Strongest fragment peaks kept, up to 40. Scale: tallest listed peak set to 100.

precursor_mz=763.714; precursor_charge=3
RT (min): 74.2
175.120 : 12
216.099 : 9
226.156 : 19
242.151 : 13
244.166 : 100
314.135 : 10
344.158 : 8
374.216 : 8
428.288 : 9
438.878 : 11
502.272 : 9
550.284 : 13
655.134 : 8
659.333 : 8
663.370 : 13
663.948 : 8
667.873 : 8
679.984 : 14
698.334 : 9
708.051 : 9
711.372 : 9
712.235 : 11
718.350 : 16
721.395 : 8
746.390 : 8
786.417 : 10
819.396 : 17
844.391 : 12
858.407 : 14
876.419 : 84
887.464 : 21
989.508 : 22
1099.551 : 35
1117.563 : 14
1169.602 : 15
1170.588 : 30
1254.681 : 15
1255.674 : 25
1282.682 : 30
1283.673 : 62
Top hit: LQEC(+57.02)IAELSQQLGTSEQAQR, probability 0.99
Chemical formula: C93H157N29O36S
Monoisotopic mass: 2288.1067 Da
Share of listed intensity explained: 37%
Bond coverage: 10 of 19
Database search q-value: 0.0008
Precursor neutral mass: 2288.120 Da
Stretches of unproven order: L1-Q2, E3-E7, L8-Q10, S15-E16, A18-Q19
Fragment matches:
| m/z | ion |
|---|---|
| 175.120 | y1 |
| 242.151 | b2 |
| 344.158 | int(SQQ) |
| 374.216 | y3 |
| 502.272 | y4 |
| 550.284 | y10-H2O++ |
| 718.350 | y6 |
| 819.396 | y7 |
| 844.391 | b7 |
| 858.407 | y8-H2O |
| 876.419 | y8 |
| 989.508 | y9 |
| 1099.551 | y10-H2O |
| 1117.563 | y10 |

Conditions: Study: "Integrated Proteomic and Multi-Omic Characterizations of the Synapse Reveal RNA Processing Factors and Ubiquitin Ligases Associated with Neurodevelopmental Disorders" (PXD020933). Organisms in this study: Homo sapiens and Mus musculus. Sample conditions: material: cortex; genotype: wild type; treatment: immunoprecipitation with anti-CUL3; time: adult; extract: immunoprecipitate. Proteins were digested with trypsin. Mass spectrometer Q Exactive, fragmentation HCD.